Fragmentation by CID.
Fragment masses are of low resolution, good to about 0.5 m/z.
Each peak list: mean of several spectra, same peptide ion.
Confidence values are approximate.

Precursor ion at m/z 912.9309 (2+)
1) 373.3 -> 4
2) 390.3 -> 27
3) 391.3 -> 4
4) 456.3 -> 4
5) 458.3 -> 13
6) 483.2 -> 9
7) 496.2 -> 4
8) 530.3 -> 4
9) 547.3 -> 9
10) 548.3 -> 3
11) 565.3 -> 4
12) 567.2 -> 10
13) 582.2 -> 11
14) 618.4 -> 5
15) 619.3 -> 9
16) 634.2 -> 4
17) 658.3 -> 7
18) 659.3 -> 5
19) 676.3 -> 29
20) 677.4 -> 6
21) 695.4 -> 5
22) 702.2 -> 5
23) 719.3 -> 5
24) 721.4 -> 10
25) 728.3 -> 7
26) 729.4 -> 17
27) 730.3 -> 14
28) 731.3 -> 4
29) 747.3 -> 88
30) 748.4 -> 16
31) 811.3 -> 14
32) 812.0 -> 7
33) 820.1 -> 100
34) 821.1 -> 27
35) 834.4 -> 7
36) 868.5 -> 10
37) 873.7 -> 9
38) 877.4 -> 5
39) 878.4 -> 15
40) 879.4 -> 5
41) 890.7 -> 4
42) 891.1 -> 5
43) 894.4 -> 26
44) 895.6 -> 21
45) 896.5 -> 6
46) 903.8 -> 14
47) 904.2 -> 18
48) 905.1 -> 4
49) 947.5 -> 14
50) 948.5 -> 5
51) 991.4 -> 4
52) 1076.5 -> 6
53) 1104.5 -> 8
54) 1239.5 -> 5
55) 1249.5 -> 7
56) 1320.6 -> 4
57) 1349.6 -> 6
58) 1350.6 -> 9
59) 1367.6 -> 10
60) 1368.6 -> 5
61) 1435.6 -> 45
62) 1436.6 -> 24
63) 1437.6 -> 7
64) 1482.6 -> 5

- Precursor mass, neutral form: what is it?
  The calculation (m/z − 1.00728) × 2 returns 1823.847 Da.

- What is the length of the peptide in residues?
  Residues: 15.

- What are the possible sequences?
  ADRDQYELLCLDNTR
How sure: almost certain

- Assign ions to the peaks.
  y13^2 (820.1), b12 (1435.6), y3 (390.3), b12 M+1 (1436.6), precursor-H2O^2 (904.2), b7 (878.4), y8 (947.5), b4 (458.3), y14-H2O^2 (868.5), y11 (1367.6), y6 (721.4), y11-NH3 (1350.6), b9 (1104.5), y7 (834.4), y11-H2O (1349.6), y10 (1239.5), y12 (1482.6), y11 M+1 (1368.6), y8 M+1 (948.5), y5 (618.4), b7 M+1 (879.4), y14^2 (877.4), b8 (991.4), y3-NH3 (373.3), b11 (1320.6), y3 M+1 (391.3)

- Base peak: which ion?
  At m/z 820.1 the ion is y13^2, which denotes the last 13 residues (RDQYELLCLDNTR), charge 2+.